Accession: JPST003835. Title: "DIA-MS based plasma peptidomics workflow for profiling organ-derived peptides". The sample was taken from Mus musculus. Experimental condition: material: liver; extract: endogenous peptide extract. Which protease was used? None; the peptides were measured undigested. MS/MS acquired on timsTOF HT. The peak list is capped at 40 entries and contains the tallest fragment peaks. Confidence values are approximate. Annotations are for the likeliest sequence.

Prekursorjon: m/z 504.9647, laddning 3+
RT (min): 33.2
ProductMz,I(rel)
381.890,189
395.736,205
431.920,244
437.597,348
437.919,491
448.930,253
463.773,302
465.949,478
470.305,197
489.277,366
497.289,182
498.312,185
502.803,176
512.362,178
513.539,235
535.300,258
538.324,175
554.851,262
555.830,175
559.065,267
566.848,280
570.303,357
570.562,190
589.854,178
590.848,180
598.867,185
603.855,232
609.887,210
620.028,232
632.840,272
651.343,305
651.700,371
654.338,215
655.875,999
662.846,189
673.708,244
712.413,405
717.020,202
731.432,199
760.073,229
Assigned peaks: 498.312 b_8++; 554.851 b_9++ +L; 655.875 b_11++ +SD; 712.413 b_12++ +L; 589.854 b_10-NH3++
Likeliest peptide: (ac)-ALKRINKELSDLA (90%)
Calculated mass: 1511.8671 Da
Cleavages seen: 4 of 12
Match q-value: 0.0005
Taxon: Mus musculus
Observed mass: 1511.872 Da